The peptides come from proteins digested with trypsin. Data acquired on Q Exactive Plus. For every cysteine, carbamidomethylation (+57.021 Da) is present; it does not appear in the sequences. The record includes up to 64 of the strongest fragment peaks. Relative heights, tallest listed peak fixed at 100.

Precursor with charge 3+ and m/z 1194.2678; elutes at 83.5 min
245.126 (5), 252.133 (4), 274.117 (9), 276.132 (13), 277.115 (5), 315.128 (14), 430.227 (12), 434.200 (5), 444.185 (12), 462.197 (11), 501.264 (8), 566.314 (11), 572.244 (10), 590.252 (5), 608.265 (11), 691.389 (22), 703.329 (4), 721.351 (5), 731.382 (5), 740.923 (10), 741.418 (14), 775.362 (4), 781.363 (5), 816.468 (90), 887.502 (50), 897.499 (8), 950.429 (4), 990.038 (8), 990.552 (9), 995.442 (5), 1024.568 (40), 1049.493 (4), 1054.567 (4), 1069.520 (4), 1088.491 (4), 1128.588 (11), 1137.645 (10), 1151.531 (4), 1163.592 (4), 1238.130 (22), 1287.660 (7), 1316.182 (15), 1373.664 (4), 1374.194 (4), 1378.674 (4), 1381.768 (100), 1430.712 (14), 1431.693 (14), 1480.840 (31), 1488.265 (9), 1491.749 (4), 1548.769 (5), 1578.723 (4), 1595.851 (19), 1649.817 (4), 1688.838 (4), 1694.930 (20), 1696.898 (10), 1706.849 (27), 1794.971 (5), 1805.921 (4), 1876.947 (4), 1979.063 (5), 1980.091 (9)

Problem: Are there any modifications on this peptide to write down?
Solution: No.

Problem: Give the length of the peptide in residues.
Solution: A total of 33 residues.

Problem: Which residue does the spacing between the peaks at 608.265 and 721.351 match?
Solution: Delta = 113.086; match: leucine or isoleucine (L/I) (residue mass 113.084).

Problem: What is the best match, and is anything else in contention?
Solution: STGSFQINDGVGYFEGQVVDVPFLHAPGFIQVR, confident

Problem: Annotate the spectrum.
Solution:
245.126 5 internal PF
252.133 4 ?
274.117 9 ?
276.132 13 internal FQ
277.115 5 internal FE
315.128 14 b4-H2O
430.227 12 ?
434.200 5 ?
444.185 12 ?
462.197 11 b5-H2O
501.264 8 ?
566.314 11 ?
572.244 10 ?
590.252 5 b6-H2O
608.265 11 b6
691.389 22 y12^2+
703.329 4 b7-H2O
721.351 5 b7
731.382 5 ?
740.923 10 y13^2+
741.418 14 y13^2+ iso1
775.362 4 ?
781.363 5 ?
816.468 90 y7
887.502 50 y8
897.499 8 y16^2+
950.429 4 b9
990.038 8 y18^2+
990.552 9 ?
995.442 5 ?
1024.568 40 y9
1049.493 4 ?
1054.567 4 y19^2+
1069.520 4 ?
1088.491 4 b11-H2O
1128.588 11 ?
1137.645 10 y10
1151.531 4 ?
1163.592 4 ?
1238.130 22 y22^2+
1287.660 7 y23^2+
1316.182 15 y24^2+
1373.664 4 ?
1374.194 4 ?
1378.674 4 ?
1381.768 100 y12
1430.712 14 y26^2+
1431.693 14 b27^2+
1480.840 31 y13
1488.265 9 ?
1491.749 4 ?
1548.769 5 ?
1578.723 4 ?
1595.851 19 y14
1649.817 4 ?
1688.838 4 ?
1694.930 20 y15
1696.898 10 ?
1706.849 27 ?
1794.971 5 ?
1805.921 4 ?
1876.947 4 ?
1979.063 5 y18
1980.091 9 ?
Looks chimeric with: LALGGTAVGTGLNTVEGFAEEIAAK, charge 2, m/z 1195.14; its peaks: y11 1163.592, y13 1378.674, y17 1706.849, y18 1805.921, y19 1876.947